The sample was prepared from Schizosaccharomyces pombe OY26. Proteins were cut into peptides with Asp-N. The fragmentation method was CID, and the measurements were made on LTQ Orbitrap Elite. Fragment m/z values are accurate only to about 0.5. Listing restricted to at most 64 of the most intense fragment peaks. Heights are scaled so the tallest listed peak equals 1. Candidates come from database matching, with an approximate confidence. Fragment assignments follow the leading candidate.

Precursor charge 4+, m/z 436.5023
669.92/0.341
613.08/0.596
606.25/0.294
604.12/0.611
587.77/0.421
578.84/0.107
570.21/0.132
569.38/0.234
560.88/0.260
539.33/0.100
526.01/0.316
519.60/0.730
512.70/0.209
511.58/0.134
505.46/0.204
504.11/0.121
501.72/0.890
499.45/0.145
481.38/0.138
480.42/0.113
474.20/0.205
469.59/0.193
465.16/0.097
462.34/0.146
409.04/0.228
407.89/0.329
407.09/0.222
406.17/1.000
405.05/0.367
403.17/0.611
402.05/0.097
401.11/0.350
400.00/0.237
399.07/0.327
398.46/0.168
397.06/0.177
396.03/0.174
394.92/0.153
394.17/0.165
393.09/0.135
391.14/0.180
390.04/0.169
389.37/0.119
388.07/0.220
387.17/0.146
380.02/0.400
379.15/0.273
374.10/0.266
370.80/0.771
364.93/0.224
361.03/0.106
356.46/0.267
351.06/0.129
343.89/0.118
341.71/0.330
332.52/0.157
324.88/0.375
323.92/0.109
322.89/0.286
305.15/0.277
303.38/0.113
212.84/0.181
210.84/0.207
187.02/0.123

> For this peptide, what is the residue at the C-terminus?
K, that is, lysine.

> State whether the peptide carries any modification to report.
No, there is none to report.

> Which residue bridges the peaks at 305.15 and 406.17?
Measured gap 101.02 versus residue mass 101.05: a match to threonine (T).

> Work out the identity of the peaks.
  305.15 y3+
  406.17 y4+
  606.25 y6+
  587.77 y11++
  526.01 b9++
  569.38 b10++
  380.02 b10+++
  613.08 b11++
  187.02 a2+
  407.09 y4+ 13C

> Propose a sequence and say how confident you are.
DVRAKPRNISSLTGTK (prob. 99%)

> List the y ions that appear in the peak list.
y3, y4, y6 and y11.

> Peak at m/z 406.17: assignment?
m/z 406.17 is identified as y4+, representing the last 4 residues (TGTK), charge 1+.

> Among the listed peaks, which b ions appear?
b9, b10 and b11.

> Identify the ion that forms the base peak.
Ion: y4+. m/z: 406.17. Corresponds to the last 4 residues (TGTK), charge 1+.